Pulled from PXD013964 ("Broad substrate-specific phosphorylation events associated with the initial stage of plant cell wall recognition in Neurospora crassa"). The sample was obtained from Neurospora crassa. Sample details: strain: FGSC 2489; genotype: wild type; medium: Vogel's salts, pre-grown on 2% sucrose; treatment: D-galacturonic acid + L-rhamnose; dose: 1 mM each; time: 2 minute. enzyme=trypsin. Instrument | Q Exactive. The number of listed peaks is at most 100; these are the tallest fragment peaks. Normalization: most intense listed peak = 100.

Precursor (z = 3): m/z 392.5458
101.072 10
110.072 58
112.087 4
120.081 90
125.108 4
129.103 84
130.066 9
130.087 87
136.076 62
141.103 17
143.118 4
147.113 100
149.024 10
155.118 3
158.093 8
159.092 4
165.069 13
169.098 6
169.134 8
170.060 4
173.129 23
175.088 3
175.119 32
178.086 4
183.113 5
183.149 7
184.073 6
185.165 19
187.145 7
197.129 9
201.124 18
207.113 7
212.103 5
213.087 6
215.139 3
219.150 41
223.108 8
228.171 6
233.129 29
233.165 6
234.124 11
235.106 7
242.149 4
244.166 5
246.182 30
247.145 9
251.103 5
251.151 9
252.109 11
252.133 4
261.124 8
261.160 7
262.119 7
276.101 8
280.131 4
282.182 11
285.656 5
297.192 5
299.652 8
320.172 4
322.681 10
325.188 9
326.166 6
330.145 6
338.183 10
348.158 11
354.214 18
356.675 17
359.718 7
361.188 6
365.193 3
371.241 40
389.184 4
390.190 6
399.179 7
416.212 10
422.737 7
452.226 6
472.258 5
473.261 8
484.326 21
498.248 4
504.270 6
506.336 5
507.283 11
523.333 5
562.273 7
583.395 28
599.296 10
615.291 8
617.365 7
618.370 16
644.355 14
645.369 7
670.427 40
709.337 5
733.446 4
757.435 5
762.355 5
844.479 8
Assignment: APYSLHNFVK
Match confidence: 99%
Monoisotopic mass: 1174.6135 Da; Mass error: +1.8 ppm; Intensity explained: 47%; Bonds covered: 7 of 9; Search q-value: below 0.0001; From protein: Cysteine protease 1 (cpr-1, Q7S3X7); Residues whose order the peaks leave open: A1-P2, H6-N7
Marked peaks: 110.072 immonium H, 120.081 immonium F, 129.103 y1-H2O, 130.087 y1-NH3, 136.076 immonium Y, 141.103 a2, 147.113 y1, 169.098 b2, 197.129 y3^2, 228.171 y2-H2O, 246.182 y2, 320.172 int SLH-H2O, 322.681 y5^2, 326.166 b6-H2O^2, 330.145 int PYS-H2O, 338.183 int SLH, 348.158 int PYS, 361.188 int NFV, 365.193 int LHN, 399.179 int HNF, 422.737 y7^2, 452.226 int SLHN, 498.248 int HNFV, 504.270 y8^2, 644.355 y5, 757.435 y6, 844.479 y7